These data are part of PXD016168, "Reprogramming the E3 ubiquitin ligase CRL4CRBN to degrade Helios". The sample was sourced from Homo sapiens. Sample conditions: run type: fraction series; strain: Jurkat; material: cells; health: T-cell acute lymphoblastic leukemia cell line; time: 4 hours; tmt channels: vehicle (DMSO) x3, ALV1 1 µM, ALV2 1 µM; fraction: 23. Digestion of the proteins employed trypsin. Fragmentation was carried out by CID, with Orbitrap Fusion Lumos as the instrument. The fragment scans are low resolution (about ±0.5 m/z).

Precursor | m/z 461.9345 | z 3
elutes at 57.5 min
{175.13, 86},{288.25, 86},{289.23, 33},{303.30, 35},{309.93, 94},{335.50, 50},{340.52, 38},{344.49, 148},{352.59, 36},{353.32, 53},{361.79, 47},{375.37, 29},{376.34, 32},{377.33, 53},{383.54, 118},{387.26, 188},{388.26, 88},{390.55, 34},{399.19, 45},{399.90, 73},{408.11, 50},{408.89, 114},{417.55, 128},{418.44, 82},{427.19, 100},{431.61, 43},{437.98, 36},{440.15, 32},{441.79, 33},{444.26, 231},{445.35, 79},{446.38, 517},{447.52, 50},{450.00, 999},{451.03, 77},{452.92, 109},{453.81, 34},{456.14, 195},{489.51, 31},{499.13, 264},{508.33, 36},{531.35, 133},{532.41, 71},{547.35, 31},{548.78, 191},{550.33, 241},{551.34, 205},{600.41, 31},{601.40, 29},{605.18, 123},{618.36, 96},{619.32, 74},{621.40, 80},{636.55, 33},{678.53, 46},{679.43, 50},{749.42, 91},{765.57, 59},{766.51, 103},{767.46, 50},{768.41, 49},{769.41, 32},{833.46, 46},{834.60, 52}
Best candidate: (tmt)-TSISSQYVIR selected as M+1 (90%) or (tmt)-MVASM(ox)SK(tmt)R (5%)
More than one peptide fits the precursor and some of the fragments.
Matched intensity: 28%; Residues the ladder does not order: T1-I3
Interpreted peaks for the first candidate:
* 175.13 = y1
* 288.25 = y2
* 387.26 = y3
* 550.33 = y4
* 678.53 = y5
* 765.57 = y6
* 383.54 = y6²⁺
* 427.19 = y7²⁺
* 531.35 = b3
* 618.36 = b4
* 833.46 = b6
* 499.13 = b7²⁺
* 548.78 = b8²⁺
* 605.18 = b9²⁺
* 600.41 = b4-H2O
* 303.30 = a1